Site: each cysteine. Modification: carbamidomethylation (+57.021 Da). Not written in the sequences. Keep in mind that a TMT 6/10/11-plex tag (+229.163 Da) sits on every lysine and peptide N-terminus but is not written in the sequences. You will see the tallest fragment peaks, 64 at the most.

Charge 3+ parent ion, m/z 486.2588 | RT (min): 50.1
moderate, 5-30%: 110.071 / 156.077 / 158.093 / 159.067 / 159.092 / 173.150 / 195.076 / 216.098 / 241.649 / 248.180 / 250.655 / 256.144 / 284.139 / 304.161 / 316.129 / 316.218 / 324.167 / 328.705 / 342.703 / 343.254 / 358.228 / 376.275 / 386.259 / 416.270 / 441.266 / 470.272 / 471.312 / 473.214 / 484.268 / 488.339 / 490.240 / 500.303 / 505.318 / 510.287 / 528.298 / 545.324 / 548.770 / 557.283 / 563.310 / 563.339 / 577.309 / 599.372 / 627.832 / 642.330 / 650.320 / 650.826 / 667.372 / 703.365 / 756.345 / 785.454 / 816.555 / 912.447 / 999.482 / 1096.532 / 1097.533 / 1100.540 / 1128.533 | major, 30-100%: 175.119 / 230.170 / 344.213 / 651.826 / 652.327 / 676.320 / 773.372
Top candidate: NPSRPWWER
Confidence: confident
Modifications: only the fixed ones; Formula: C64[13C]4H98N19[15N]O16; Calculated mass: 1455.7574 Da; Precursor error: -2.0 ppm; Intensity explained: 60%; Backbone bonds with an ion: 8 of 8; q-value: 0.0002; Order not shown by the fragments: none
Matched peaks: 773.372 y5; 344.213 b1; 230.170 whole tag; 175.119 y1; 676.320 y4; 490.240 y3; 342.703 b4++; 316.218 a1; 284.139 int(PW); 667.372 b4-NH3; 557.283 y8++; 1097.533 y8-NH3 iso1; 1096.532 y8-NH3; 159.092 immonium W; 528.298 b3; 999.482 y7-NH3; 756.345 y5-NH3; 484.268 b6++; 548.770 y8-NH3++; 577.309 b7++; 158.093 y1-NH3; 473.214 y3-NH3; 256.144 int(PW-CO); 304.161 y2; 912.447 y6-NH3; 441.266 b2; 500.303 a3; 510.287 b3-H2O; 316.129 int(WE)

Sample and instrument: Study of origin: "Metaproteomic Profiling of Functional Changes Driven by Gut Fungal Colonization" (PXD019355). The sample was obtained from Mus musculus. The digest was prepared with trypsin. MS/MS on Orbitrap Fusion Lumos, fragmentation by HCD.